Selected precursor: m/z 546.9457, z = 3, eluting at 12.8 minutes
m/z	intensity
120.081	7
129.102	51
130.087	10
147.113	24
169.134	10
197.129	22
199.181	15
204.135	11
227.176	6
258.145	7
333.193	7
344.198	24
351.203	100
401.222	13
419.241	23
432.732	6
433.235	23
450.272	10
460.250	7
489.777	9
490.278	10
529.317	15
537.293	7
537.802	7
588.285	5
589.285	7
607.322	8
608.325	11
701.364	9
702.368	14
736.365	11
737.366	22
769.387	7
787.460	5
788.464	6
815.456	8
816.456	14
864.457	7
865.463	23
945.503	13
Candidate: TRLGSASEFRDSQGK
Assignment confidence: probable, 90%
Other contenders: none in contention
Mods: none
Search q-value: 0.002
Fragment matches: 120.081 is immonium F, 129.102 is y1-H2O, 130.087 is y1-NH3, 147.113 is y1, 204.135 is y2, 258.145 is b5^2+, 401.222 is y4-H2O, 769.387 is y14^2+

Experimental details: Species in the dataset: Nitratidesulfovibrio vulgaris str. Hildenborough and Methanococcus maripaludis S2. Recorded for this sample: treatment: monoculture; material: whole cells; medium: CCMA medium, anaerobic, 37 °C; time: stationary phase. Digestion enzyme: trypsin. Spectra were recorded on Orbitrap Exploris 480 using HCD fragmentation.